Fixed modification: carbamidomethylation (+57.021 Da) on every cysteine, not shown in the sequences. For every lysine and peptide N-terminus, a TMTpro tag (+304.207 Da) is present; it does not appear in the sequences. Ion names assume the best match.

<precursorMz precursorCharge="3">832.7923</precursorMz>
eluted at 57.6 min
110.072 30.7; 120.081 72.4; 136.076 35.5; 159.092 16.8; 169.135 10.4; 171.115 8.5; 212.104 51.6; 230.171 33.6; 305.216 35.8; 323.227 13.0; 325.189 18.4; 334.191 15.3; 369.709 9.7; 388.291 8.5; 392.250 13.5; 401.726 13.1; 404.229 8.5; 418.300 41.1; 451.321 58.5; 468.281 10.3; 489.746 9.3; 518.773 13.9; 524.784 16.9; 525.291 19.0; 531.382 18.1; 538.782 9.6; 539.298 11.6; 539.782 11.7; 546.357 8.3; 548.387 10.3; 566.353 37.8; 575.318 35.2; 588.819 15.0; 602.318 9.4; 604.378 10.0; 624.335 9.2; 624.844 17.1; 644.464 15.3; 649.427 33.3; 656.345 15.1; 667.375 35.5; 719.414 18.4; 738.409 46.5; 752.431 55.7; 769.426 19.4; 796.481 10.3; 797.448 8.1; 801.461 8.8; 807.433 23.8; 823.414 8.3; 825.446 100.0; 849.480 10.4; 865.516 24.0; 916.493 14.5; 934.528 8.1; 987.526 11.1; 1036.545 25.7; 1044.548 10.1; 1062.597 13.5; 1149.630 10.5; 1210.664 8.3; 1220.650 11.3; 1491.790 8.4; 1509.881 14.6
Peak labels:
451.321	y1
566.353	y2
752.431	y3
865.516	y4
392.250	b1
667.375	b3
738.409	b4
825.446	b5
1036.545	b7
1149.630	b8
1220.650	b9
1044.548	y15-NH3(2+)
807.433	b5-H2O
797.448	a5
212.104	internal-PN
325.189	internal-PNL
120.081	F immonium
136.076	Y immonium
159.092	W immonium
305.216	intact tag
ID: SFQASPNLAYTFIWDK
ID confidence: near certain, 99%
Error: +8.2 ppm; Intensity explained: 52%; Source protein: Teneurin-2 (Tenm2, Q9WTS5); Taxon: Mus musculus; Measured neutral mass: 2495.355 Da; Residues the ladder does not order: F2-Q3, P6-N7, Y10-F12

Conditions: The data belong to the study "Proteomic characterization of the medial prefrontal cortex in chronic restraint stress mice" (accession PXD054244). Organism(s): Mus musculus. The sample: material: medial prefrontal cortex. Cleaved with trypsin. Instrument for these spectra: Orbitrap Fusion Lumos.